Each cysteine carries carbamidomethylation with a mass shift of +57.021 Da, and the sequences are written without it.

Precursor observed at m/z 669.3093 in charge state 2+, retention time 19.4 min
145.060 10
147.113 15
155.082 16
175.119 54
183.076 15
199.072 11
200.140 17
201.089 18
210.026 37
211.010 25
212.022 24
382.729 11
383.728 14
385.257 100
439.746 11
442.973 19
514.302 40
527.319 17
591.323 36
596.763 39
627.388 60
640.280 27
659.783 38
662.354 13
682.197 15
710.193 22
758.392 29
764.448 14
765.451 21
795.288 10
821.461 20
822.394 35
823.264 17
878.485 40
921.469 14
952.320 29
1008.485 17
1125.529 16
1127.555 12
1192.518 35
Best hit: EAESVCAPIM(ox)SK, 0.99
Elemental formula: C54H92N14O21S2; Calculated monoisotopic mass: 1336.6003 Da; Precursor error: +2.8 ppm; Matched intensity: 19%; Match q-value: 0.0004
Annotated peaks:
591.323	y5
822.394	y7
758.392	y7-CH4SO
201.089	b2
1008.485	y9
147.113	y1
183.076	b2-H2O
921.469	y8
662.354	y6

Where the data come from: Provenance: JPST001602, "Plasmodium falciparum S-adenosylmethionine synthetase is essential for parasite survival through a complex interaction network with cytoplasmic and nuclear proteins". Conditions of this sample: organism: Plasmodium falciparum; strain: NF54; extract: streptavidin pull-down of biotinylated proteins; method: nanoLC-MS/MS Orbitrap Exploris 480 DDA positive mode. Proteins were cut into peptides with trypsin. Fragmentation used: HCD.